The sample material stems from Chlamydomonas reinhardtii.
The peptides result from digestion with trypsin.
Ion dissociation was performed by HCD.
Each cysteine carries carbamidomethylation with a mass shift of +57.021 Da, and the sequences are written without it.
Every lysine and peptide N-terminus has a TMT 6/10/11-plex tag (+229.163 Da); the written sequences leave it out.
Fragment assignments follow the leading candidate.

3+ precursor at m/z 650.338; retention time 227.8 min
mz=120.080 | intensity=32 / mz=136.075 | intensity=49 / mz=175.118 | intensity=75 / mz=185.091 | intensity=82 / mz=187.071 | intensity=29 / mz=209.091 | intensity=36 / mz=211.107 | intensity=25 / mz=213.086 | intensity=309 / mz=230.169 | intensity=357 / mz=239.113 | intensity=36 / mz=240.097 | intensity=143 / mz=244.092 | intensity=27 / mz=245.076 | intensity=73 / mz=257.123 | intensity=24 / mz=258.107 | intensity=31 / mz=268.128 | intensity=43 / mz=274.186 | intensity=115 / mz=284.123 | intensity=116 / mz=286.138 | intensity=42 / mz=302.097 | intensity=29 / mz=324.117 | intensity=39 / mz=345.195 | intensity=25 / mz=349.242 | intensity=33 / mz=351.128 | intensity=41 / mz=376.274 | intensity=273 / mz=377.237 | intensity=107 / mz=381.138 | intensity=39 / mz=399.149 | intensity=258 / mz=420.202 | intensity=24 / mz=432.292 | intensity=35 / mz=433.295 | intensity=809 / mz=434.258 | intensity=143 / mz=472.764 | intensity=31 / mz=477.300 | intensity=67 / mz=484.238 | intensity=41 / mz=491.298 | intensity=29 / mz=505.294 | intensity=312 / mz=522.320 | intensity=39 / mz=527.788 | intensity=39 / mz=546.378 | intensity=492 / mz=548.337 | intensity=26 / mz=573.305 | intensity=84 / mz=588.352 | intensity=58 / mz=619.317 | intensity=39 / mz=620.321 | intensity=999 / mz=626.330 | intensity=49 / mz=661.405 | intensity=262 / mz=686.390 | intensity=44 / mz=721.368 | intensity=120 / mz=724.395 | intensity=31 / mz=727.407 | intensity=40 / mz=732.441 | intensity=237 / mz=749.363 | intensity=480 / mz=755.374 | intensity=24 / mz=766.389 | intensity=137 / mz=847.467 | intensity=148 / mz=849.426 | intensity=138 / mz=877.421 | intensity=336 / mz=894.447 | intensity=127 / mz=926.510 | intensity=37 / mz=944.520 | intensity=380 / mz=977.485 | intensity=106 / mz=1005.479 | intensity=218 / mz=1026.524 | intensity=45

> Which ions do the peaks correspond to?
* 376.27 = y1 +K
* 433.30 = y2 +G
* 546.38 = y3 +L
* 661.41 = y4 +D
* 732.44 = y5 +A
* 847.47 = y6 +D
* 944.52 = y7 +P
* 472.76 = y7++
* 377.24 = b1 +F
* 434.26 = b2 +G
* 505.29 = b3 +A
* 620.32 = b4 +D
* 749.36 = b5 +E
* 877.42 = b6 +Q
* 1005.48 = b7 +Q
* 926.51 = y7-H2O
* 527.79 = y8-H2O++
* 349.24 = a1
* 477.30 = a3
* 721.37 = a5
* 849.43 = a6
* 977.49 = a7
* 185.09 = int(PD-CO)
* 187.07 = int(AD)
* 213.09 = int(PD)
* 240.10 = int(EQ-H2O)
* 244.09 = int(GAD)
* 245.08 = int(DE)
* 257.12 = int(QQ)
* 258.11 = int(EQ)
* 284.12 = int(PDA)
* 286.14 = int(DLG)
* 302.10 = int(DAD)
* 399.15 = int(PDAD)
* 120.08 = immonium F
* 230.17 = cleaved tag

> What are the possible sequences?
FGADEQQPDADLGK
Conf.: 99%

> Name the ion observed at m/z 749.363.
The peak at m/z 749.363 comes from b5, that is, the first 5 residues (FGADE), charge 1+.

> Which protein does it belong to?
EFHB C-terminal EF-hand domain-containing protein (CHLRE_18g749947v5, A0A2K3CNK8), residues 283 to 296.